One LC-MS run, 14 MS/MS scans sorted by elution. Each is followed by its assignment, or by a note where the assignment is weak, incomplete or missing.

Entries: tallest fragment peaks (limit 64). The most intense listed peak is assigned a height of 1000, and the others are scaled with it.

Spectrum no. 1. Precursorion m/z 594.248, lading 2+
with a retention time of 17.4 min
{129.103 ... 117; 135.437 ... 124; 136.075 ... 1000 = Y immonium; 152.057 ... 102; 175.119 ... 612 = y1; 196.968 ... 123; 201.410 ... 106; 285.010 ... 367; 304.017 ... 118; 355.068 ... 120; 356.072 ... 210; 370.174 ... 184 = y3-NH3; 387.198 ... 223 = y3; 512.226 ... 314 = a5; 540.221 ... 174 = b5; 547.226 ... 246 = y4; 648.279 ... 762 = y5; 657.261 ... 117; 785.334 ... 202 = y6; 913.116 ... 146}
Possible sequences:
1) [Gln->pyro-Glu]-QGAYHTC[Carbamidomethyl]PDR, very high

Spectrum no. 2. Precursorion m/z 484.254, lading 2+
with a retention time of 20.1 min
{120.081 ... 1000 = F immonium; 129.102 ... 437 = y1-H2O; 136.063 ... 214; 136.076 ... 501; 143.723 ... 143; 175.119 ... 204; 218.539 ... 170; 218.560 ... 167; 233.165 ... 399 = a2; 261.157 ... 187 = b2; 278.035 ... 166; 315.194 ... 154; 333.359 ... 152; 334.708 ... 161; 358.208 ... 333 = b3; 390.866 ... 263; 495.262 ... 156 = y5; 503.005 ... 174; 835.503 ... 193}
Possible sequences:
1) FLPDHPGGK, low

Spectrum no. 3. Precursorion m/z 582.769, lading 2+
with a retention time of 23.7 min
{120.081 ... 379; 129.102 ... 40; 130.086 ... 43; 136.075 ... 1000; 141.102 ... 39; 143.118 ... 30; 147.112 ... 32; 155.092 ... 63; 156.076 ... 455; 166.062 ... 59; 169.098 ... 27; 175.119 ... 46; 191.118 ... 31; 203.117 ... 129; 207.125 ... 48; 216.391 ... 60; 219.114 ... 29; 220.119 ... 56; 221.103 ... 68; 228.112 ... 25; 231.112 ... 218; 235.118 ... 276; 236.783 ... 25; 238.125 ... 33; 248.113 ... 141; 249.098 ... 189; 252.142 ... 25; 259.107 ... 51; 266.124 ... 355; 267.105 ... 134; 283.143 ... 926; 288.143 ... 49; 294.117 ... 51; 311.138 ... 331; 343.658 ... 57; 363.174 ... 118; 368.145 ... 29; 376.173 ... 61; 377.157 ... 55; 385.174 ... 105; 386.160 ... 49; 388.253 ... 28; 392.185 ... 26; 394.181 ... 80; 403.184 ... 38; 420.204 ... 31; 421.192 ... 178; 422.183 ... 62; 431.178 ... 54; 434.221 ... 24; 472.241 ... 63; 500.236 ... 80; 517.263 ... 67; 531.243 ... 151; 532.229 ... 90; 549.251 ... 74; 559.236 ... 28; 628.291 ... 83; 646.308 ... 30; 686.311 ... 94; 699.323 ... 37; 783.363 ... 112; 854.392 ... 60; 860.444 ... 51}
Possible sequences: unidentified

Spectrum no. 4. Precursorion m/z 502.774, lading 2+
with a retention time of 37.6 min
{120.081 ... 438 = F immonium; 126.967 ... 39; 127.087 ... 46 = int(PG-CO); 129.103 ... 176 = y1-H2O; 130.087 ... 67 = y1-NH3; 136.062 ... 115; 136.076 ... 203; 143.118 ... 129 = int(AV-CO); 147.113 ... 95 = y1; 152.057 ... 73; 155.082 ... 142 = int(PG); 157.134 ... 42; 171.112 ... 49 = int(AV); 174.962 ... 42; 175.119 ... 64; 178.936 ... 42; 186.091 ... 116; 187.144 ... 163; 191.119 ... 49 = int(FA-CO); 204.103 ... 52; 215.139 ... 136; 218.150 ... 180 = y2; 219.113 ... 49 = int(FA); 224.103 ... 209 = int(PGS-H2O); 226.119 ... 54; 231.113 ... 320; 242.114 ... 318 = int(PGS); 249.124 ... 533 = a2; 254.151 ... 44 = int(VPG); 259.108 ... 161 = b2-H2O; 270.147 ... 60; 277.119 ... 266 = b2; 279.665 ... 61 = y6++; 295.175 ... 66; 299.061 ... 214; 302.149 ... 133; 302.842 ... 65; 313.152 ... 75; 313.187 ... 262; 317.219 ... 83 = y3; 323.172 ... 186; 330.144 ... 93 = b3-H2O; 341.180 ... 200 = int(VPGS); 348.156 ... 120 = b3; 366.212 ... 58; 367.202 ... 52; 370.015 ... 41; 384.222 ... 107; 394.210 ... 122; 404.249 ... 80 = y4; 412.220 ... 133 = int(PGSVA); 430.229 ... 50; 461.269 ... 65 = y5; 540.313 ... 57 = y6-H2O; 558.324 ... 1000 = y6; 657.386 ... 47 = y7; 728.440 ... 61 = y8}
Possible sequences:
1) EFAVPGSVAK, very high

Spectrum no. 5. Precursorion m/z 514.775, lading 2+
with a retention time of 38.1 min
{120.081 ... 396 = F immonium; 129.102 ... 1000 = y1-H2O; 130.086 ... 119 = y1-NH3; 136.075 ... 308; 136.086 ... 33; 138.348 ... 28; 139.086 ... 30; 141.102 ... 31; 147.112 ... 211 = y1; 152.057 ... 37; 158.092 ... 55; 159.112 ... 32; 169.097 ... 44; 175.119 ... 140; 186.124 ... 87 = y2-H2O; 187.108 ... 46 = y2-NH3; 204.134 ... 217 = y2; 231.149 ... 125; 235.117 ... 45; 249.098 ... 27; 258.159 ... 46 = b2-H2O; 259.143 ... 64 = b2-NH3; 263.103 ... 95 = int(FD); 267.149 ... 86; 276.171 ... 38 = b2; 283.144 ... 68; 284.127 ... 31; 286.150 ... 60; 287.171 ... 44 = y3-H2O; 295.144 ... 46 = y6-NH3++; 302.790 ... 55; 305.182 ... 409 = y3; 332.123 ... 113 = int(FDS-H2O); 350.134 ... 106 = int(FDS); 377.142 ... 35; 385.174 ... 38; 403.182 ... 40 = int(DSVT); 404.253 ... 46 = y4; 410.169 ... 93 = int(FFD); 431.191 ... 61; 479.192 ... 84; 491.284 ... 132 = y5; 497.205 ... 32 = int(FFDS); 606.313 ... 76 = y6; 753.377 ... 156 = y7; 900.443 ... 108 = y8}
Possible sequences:
1) KFFDSVTGK, very high

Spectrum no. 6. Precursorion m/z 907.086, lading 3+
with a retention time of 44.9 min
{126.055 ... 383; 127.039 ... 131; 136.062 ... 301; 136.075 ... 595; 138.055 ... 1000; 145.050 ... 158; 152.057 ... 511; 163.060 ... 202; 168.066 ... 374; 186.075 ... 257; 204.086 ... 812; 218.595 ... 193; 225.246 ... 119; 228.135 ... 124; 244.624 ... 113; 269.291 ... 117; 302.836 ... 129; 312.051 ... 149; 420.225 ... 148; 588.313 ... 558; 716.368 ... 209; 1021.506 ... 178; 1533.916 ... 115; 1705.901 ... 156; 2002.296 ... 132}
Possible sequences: no reliable match

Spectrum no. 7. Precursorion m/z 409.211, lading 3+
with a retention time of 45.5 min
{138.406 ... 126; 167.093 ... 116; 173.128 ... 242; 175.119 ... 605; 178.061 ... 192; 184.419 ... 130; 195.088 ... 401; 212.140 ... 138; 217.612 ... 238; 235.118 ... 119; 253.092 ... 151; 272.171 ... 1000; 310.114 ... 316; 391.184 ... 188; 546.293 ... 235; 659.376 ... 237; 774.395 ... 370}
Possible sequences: not identified

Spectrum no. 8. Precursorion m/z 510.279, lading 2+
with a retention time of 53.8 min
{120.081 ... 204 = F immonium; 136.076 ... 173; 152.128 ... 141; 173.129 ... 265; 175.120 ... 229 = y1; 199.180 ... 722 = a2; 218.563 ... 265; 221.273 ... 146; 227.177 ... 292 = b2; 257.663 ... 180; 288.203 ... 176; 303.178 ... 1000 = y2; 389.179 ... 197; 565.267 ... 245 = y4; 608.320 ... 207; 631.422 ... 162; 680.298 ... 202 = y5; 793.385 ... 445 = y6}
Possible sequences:
1) LLLDFDQR, very high

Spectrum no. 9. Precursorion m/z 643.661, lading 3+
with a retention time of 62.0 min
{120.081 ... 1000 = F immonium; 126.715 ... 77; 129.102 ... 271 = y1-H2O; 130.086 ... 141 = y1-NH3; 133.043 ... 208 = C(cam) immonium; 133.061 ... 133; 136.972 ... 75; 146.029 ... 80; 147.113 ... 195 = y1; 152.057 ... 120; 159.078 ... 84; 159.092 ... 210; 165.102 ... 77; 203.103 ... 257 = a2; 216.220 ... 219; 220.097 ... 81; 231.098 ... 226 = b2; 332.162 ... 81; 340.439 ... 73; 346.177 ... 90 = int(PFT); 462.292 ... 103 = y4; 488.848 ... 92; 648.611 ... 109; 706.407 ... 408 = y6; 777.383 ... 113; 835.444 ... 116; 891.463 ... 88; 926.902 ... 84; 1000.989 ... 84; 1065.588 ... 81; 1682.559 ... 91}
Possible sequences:
1) TEIKDSLFC[Carbamidomethyl]EPFTTLK, high

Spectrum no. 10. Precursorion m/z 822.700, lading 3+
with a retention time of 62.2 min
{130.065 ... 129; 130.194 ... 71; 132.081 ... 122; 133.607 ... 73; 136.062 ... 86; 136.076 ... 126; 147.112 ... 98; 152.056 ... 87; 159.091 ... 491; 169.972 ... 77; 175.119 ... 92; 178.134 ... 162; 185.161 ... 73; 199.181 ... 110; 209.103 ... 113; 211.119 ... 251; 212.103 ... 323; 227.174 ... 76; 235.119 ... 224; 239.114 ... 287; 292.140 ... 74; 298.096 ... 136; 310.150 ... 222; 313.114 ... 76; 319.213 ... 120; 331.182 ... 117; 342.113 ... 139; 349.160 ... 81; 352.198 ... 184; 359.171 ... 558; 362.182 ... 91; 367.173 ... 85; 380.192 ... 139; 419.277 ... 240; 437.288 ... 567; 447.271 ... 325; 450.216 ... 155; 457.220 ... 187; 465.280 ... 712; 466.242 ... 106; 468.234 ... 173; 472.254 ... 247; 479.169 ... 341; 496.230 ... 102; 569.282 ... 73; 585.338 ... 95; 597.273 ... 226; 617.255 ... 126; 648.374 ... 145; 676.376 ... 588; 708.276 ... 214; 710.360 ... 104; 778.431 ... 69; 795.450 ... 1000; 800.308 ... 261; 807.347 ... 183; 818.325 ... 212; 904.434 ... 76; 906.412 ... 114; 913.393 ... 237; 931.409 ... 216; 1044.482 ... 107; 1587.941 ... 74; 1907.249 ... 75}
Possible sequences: unassigned

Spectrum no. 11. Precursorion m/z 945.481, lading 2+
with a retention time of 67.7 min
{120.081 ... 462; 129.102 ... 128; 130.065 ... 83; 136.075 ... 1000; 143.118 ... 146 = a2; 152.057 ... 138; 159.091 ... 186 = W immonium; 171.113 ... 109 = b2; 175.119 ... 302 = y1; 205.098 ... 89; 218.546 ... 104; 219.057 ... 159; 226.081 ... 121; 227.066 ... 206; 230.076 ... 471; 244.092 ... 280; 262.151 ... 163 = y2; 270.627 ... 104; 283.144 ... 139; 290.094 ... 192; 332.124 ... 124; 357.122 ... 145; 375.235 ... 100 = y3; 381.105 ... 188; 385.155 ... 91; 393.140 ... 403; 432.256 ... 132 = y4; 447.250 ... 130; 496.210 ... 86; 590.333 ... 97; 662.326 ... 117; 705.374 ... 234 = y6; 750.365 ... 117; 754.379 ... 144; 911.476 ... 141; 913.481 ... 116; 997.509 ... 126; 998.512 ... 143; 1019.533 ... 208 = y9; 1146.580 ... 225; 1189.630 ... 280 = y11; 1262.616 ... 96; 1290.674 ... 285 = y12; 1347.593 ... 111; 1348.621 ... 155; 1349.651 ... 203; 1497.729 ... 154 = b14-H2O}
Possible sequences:
1) GIQDWTGINTVC[Carbamidomethyl]LGLSR, very high

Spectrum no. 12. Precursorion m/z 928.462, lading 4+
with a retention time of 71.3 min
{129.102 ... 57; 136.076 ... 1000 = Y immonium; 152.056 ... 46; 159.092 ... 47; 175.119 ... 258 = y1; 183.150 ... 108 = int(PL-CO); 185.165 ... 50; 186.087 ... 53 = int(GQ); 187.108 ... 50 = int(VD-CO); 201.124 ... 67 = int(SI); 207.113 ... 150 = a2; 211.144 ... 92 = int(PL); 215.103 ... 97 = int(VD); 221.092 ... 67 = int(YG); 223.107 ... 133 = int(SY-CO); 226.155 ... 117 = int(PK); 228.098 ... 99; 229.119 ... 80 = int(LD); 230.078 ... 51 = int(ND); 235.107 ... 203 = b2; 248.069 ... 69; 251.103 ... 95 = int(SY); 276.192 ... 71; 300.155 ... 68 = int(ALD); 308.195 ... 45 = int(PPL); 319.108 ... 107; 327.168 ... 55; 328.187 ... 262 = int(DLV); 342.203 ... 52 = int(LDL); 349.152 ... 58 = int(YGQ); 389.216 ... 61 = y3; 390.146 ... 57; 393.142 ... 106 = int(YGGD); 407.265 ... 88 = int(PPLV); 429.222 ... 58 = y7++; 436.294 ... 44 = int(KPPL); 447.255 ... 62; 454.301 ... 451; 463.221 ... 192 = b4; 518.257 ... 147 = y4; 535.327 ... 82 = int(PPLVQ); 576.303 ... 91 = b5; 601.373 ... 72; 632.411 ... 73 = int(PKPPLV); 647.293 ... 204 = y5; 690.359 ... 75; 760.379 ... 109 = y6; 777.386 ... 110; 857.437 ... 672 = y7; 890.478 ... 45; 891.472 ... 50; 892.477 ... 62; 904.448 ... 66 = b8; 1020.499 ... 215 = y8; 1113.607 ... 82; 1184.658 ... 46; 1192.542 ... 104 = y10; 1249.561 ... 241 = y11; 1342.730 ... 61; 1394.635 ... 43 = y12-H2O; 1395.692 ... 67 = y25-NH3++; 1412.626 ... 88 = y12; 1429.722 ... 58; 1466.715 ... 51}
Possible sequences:
1) YALDLVNDPKPPLVQSISYGQYGGDYPIEEVDR, high

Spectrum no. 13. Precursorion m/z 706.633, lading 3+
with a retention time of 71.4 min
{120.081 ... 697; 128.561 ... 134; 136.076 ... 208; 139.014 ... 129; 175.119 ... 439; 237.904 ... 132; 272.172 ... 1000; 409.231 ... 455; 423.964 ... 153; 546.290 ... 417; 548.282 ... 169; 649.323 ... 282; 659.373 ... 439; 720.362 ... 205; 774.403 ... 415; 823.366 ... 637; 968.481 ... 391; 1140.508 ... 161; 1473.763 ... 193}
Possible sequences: unknown

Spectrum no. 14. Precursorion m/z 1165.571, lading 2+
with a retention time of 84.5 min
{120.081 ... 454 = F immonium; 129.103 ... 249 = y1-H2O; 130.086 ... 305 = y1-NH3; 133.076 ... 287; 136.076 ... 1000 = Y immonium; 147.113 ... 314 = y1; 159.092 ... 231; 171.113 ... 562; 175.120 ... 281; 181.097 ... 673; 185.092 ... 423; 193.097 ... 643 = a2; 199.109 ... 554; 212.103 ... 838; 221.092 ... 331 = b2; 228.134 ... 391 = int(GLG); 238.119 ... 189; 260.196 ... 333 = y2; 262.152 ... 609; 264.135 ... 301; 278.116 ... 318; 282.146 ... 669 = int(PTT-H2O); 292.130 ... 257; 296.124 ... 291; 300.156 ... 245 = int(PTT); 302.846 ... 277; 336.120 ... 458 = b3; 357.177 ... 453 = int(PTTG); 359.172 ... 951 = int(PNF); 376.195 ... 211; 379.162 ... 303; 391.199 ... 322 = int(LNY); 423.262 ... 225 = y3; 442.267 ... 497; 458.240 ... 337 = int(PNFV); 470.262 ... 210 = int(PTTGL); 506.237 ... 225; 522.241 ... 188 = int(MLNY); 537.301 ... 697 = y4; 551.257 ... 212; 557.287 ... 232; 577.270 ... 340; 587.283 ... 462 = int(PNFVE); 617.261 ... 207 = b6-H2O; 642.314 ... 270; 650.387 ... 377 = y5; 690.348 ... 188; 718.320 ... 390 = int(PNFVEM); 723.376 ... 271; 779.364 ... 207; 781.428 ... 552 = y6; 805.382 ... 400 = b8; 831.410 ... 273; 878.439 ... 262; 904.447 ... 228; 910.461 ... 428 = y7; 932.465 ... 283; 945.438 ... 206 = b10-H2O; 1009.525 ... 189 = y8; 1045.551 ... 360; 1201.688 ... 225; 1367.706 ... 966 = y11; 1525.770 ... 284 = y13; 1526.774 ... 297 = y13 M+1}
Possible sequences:
1) GYDPTTGLGTPNFVEMLNYIK, very high

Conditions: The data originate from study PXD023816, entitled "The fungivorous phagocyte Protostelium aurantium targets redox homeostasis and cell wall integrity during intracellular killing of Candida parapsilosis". The study covers Lodderomyces parapsilosis and Planoprotostelium fungivorum. The sample: material: amoeba trophozoite cytoplasmic granules; medium: 2 mM phosphate buffer with Candida parapsilosis as food; extract: 2% acetic acid extract of membrane pellet, 10 kDa concentrated. Proteins were subjected to digestion with trypsin. Acquisition was done on Q Exactive HF.